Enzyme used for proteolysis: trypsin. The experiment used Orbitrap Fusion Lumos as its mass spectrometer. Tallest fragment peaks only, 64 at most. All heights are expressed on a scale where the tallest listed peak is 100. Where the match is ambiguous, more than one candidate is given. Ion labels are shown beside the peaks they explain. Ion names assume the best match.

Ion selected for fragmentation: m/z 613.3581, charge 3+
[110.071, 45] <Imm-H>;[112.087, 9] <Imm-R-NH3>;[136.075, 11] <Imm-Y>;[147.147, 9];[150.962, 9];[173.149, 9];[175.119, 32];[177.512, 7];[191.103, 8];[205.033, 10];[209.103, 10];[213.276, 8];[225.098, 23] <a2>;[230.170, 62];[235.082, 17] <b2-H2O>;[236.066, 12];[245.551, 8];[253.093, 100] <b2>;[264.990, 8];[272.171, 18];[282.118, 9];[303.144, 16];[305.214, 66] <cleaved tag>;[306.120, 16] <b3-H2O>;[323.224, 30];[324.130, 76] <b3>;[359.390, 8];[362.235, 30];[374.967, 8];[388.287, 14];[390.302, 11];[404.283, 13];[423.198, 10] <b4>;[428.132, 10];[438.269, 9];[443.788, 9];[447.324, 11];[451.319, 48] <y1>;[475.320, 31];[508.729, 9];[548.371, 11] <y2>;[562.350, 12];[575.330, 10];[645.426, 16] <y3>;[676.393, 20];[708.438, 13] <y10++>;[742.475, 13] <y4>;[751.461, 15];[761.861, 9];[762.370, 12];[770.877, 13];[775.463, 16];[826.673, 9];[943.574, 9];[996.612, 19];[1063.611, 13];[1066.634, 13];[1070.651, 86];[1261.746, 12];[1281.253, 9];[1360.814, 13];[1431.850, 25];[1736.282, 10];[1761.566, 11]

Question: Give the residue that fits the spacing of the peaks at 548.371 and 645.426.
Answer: Subtraction gives 97.055, which matches the residue mass of proline (P) (97.053).

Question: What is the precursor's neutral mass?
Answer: From (m/z − 1.00728) × 3 we get 1837.052 Da.

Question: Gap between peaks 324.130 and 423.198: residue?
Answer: The spacing comes out at 99.068. That corresponds to valine (V), residue mass 99.068.

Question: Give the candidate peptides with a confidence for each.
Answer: DHAVVVGVYRPPPK[TMTpro], confident, 99%

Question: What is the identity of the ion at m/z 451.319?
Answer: What appears at m/z 451.319 is y1, namely the last residue (K), charge 1+.

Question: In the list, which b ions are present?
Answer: b2, b3 and b4.